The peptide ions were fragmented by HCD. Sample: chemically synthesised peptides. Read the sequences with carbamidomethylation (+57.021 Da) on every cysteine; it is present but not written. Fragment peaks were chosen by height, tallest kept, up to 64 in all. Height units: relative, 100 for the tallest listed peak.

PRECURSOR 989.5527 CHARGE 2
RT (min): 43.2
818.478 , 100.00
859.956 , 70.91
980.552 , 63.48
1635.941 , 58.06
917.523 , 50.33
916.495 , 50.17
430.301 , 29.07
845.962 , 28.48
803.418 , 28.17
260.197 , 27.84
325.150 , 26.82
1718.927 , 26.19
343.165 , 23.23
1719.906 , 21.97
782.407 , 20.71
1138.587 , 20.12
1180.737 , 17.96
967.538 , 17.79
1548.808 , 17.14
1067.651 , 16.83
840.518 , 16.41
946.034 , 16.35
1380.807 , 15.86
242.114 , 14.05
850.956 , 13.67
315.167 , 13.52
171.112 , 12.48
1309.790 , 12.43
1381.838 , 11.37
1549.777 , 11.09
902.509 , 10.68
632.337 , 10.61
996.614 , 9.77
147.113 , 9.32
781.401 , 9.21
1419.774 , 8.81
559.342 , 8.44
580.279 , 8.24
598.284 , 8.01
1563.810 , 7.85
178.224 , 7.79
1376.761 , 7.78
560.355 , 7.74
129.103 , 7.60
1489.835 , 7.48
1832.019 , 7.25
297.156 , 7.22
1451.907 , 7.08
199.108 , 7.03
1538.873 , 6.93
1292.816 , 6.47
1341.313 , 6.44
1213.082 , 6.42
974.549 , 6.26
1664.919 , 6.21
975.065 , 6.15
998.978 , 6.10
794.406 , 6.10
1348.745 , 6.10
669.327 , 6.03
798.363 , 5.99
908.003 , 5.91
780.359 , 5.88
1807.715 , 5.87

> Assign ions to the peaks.
y1 = 147.113, y2 = 260.197, y4 = 430.301, y5 = 559.342, y8 = 840.518, y9 = 996.614, y10 = 1067.651, y11 = 1180.737, y12 = 1309.790, y13 = 1380.807, y15 = 1538.873, y16 = 1635.941, y16^2 = 818.478, y18^2 = 917.523, y19^2 = 946.034, b3 = 242.114, b4 = 343.165, b7 = 598.284, b8 = 669.327, b9 = 798.363, b12 = 1138.587, b14 = 1348.745, b15 = 1419.774, b16 = 1548.808, b17^2 = 803.418, b18 = 1718.927, b18^2 = 859.956, b19 = 1832.019, b19^2 = 916.495, y1-18 = 129.103, b4-18 = 325.150, b7-18 = 580.279, b9-18 = 780.359, b17-18^2 = 794.406, b18-18^2 = 850.956, b19-17^2 = 908.003, a4 = 315.167, precursor-18^2 = 980.552, int. GL = 171.112, int. PT = 199.108

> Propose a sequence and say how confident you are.
SGPTPSAAELARPLAEGLIK (confidence 99%)

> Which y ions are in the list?
y1, y2, y4, y5, y8, y9, y10, y11, y12, y13, y15, y16, y18 and y19.

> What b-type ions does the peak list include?
b3, b4, b7, b8, b9, b12, b14, b15, b16, b17, b18 and b19.